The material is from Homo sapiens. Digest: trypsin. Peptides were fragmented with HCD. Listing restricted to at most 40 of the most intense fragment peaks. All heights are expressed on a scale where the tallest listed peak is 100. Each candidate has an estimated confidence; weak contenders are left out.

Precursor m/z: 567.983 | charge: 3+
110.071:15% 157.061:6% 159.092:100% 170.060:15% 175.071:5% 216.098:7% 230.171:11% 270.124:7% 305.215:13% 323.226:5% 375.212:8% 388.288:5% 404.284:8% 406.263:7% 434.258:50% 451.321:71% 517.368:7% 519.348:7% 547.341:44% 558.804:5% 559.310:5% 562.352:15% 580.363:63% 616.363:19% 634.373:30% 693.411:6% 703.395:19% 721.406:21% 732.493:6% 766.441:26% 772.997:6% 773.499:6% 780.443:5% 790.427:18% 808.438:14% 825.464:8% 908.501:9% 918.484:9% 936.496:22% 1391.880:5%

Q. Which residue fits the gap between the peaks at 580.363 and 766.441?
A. Measured gap 186.078 versus residue mass 186.079: a match to tryptophan (W).

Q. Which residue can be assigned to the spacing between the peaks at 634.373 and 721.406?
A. Peak-to-peak difference 87.033; matches serine (S), residue mass 87.032.

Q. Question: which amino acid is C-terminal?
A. Lysine [K].

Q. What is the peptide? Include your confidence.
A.
#1 (tmtpro)-EISSSQWEK(tmtpro): 99%

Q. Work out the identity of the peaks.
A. 157.061 [internal SS-H2O] | 159.092 [immonium W] | 175.071 [internal SS] | 216.098 [internal SQ] | 305.215 [cleaved tag] | 375.212 [y3-NH3 2+] | 406.263 [a1] | 434.258 [b1] | 451.321 [y1] | 519.348 [a2] | 547.341 [b2] | 562.352 [y2-H2O] | 580.363 [y2] | 616.363 [b3-H2O] | 634.373 [b3] | 693.411 [a4] | 703.395 [b4-H2O] | 721.406 [b4] | 766.441 [y3] | 780.443 [a5] | 790.427 [b5-H2O] | 808.438 [b5] | 908.501 [a6] | 918.484 [b6-H2O] | 936.496 [b6]

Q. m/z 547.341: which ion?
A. m/z 547.341 is identified as b2, representing the first 2 residues (EI), charge 1+.